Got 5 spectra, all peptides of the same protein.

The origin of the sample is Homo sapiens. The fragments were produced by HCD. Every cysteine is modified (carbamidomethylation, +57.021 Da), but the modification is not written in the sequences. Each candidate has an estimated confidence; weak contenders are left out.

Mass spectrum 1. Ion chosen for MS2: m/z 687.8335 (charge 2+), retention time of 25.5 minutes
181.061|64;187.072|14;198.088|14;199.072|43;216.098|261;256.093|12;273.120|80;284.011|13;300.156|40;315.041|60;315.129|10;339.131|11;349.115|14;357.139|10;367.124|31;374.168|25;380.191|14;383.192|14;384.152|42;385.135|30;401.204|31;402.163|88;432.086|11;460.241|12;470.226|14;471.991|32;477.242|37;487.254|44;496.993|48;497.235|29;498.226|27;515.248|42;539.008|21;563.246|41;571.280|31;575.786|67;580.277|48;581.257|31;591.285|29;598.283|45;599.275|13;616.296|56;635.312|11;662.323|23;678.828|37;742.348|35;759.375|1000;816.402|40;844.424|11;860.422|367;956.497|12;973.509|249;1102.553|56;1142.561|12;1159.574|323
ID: SQGELTPANSQSR (0.99)
Annotated peaks: 187.072 internal-GE, 198.088 b2-H2O+, 199.072 b2-NH3+, 216.098 b2+, 256.093 b3-NH3+, 273.120 b3+, 300.156 internal-GEL, 315.129 internal-QGE, 374.168 a4+, 380.191 y7++, 384.152 b4-H2O+, 385.135 b4-NH3+, 401.204 internal-GELT, 402.163 b4+, 477.242 y4+, 487.254 y9++, 497.235 b5-H2O+, 515.248 b5+, 571.280 y11-H2O++, 591.285 y5+, 598.283 b6-H2O+, 616.296 b6+, 635.312 y12-H2O++, 662.323 y6+, 678.828 prec-H2O++, 742.348 y7-NH3+, 759.375 y7+, 860.422 y8+, 973.509 y9+, 1102.553 y10+, 1159.574 y11+

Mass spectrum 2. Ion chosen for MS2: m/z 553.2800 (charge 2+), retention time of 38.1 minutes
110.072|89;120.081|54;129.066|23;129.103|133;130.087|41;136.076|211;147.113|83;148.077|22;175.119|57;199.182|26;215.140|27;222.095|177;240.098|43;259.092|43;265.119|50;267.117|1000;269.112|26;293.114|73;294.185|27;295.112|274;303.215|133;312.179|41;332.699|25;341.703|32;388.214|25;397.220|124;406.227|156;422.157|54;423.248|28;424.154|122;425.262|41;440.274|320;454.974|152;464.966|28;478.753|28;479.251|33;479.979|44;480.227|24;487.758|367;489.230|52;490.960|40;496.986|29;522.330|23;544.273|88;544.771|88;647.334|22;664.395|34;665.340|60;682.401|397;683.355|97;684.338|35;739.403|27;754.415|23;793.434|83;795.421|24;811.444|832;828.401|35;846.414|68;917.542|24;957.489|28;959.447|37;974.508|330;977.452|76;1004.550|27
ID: MYEEIHRK (0.90)
Annotated peaks: 110.072 imm. H, 129.103 y1-H2O+, 130.087 y1-NH3+, 136.076 imm. Y, 147.113 y1+, 259.092 internal-EE, 265.119 internal-YE-CO, 267.117 a2+, 293.114 internal-YE, 295.112 b2+, 303.215 y2+, 332.699 y5-H2O++, 341.703 y5++, 397.220 y6-H2O++, 406.227 y6++, 422.157 internal-YEE, 423.248 y3-NH3+, 424.154 b3+, 440.274 y3+, 478.753 y7-H2O++, 479.251 y7-H2O++ 13C, 480.227 b7++, 487.758 y7++, 544.273 prec-H2O++, 544.771 prec-H2O++ 13C, 664.395 y5-H2O+, 682.401 y5+, 793.434 y6-H2O+, 811.444 y6+, 957.489 y7-NH3+, 959.447 b7+, 974.508 y7+

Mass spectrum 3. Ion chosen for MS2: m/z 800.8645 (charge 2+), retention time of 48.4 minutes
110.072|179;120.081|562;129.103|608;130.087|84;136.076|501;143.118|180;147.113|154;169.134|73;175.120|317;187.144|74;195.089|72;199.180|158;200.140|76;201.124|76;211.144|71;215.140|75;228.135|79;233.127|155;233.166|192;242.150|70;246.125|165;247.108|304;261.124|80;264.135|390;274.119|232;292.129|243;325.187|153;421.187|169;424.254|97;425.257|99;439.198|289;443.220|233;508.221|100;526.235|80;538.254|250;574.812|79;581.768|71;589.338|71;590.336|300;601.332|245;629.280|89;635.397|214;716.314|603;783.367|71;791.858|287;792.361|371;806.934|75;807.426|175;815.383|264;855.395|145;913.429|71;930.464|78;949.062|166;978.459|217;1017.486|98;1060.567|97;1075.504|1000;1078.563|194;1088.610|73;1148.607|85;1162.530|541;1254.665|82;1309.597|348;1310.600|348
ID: QYFSPYVSADMHR (0.99)
Annotated peaks: 110.072 imm. H, 120.081 imm. F, 136.076 imm. Y, 175.120 y1+, 233.127 internal-PY-CO, 261.124 internal-PY, 264.135 a2+, 274.119 b2-H2O+, 292.129 b2+, 421.187 b3-H2O+, 439.198 b3+, 443.220 y3+, 508.221 b4-H2O+, 526.235 b4+, 538.254 y9++, 581.768 y10++, 629.280 y5+, 716.314 y6+, 791.858 prec-H2O++, 792.361 prec-NH3++, 815.383 y7+, 978.459 y8+, 1075.504 y9+, 1162.530 y10+, 1309.597 y11+, 1310.600 y11+ 13C

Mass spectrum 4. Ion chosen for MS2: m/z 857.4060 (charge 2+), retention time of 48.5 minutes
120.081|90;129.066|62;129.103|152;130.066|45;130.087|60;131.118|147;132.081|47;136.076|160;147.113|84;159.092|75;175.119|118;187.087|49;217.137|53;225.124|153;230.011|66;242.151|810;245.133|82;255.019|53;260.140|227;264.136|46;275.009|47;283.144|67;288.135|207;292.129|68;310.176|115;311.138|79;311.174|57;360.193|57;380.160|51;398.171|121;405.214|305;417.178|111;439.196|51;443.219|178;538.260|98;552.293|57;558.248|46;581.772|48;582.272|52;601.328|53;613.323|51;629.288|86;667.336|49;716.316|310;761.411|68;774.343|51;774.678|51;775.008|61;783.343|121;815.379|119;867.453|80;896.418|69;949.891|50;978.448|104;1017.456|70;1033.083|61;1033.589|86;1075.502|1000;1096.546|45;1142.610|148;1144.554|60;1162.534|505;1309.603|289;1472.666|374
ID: IQYFSPYVSADMHR (0.99)
Annotated peaks: 120.081 imm. F, 136.076 imm. Y, 175.119 y1+, 225.124 b2-NH3+, 242.151 b2+, 264.136 internal-QY-CO, 283.144 internal-YF-CO, 292.129 internal-QY, 311.138 internal-YF, 360.193 internal-PYV, 380.160 internal-YFS-H2O, 398.171 internal-YFS, 405.214 b3+, 439.196 internal-QYF, 443.219 y3+, 538.260 y9++, 558.248 y4+, 581.772 y10++, 582.272 y10++ 13C, 629.288 y5+, 716.316 y6+, 815.379 y7+, 978.448 y8+, 1075.502 y9+, 1162.534 y10+, 1309.603 y11+, 1472.666 y12+

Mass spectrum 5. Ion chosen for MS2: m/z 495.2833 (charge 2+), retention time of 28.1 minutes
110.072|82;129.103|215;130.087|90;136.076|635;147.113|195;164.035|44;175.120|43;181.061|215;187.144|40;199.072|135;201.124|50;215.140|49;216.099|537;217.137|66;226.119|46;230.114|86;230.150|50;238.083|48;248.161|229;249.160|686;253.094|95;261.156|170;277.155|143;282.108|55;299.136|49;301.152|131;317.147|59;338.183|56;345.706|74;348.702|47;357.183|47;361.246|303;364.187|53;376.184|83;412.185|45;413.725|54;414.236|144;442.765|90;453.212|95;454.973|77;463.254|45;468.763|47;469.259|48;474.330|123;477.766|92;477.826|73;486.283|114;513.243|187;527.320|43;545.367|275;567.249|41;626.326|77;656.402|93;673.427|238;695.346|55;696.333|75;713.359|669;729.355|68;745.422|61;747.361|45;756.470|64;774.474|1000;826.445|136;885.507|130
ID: SQTQAILTK (0.99)
Annotated peaks: 129.103 y1-H2O+, 130.087 y1-NH3+, 147.113 y1+, 187.144 internal-LT-CO, 199.072 b2-NH3+, 215.140 internal-LT, 216.099 b2+, 230.114 internal-QT, 230.150 y2-H2O+, 248.161 y2+, 299.136 b3-H2O+, 301.152 internal-TQA, 317.147 b3+, 361.246 y3+, 414.236 internal-TQAI, 442.765 y8-H2O++, 474.330 y4+, 486.283 prec-H2O++, 545.367 y5+, 656.402 y6-NH3+, 673.427 y6+, 756.470 y7-H2O+, 774.474 y7+, 885.507 y8-NH3+

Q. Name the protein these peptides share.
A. COP9 signalosome complex subunit 1 (GPS1, Q13098).

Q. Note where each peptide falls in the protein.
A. MYEEIHRK (90-97), SQTQAILTK (240-248), IQYFSPYVSADMHR (375-388), QYFSPYVSADMHR (376-388), SQGELTPANSQSR (474-486).

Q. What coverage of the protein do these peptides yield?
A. 9% (44 of 491 residues).